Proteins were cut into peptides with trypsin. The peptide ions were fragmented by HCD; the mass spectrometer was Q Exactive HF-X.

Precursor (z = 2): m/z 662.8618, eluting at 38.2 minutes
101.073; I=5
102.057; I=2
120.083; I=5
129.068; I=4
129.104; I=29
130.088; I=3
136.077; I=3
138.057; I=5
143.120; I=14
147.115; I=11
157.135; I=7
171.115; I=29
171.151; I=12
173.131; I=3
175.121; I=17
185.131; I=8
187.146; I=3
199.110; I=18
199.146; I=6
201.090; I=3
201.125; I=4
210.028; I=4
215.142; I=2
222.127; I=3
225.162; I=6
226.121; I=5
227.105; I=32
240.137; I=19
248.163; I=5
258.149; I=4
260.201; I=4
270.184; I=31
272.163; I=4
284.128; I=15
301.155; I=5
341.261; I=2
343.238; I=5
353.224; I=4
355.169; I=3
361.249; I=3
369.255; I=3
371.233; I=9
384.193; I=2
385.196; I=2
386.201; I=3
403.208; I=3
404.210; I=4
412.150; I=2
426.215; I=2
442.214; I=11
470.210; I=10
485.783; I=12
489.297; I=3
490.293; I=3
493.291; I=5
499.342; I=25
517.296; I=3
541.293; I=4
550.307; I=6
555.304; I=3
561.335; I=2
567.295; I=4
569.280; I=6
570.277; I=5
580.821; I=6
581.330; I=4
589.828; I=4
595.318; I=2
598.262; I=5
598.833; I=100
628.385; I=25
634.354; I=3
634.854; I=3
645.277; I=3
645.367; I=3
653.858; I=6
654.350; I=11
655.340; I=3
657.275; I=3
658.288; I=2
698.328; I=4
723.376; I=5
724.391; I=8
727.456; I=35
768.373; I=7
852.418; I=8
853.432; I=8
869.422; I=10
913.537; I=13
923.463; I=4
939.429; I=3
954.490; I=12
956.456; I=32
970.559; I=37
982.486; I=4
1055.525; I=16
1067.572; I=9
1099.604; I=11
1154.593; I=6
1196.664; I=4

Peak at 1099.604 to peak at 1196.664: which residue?
The observed gap, 97.060, agrees with the residue mass of proline (P), 97.053.

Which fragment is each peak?
y1 +R 175.121
y4 +PVK 499.342
y5 +E 628.385
y6 +V 727.456
y7 +W 913.537
y8 +G 970.559
y8++ 485.783
y9 +E 1099.604
y9++ 550.307
y10 +P 1196.664
y10++ 598.833
y11++ +A 634.354
b2 +GA 129.068
b3 +P 226.121
b4 +E 355.169
y10-H2O++ 589.828
b11-NH3++ 567.295
a2 101.073
precursor-H2O++ 653.858
precursor-NH3++ 654.350
int. PEG 284.128
int. PEGW 470.210
int. PEGWV 569.280
int. PEGWVE 698.328
Imm-E 102.057
y11++ isotope 634.854

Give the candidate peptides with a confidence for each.
GAPEGWVEPVKR
Conf.: 99%
Further peaks fit a co-eluting peptide: AVVVSTNSGYTAR (2+, m/z 662.85): b2 171.115, b3 270.184, b4 369.255, y7 768.373, y8 869.422, y9 956.456, y10 1055.525, y11 1154.593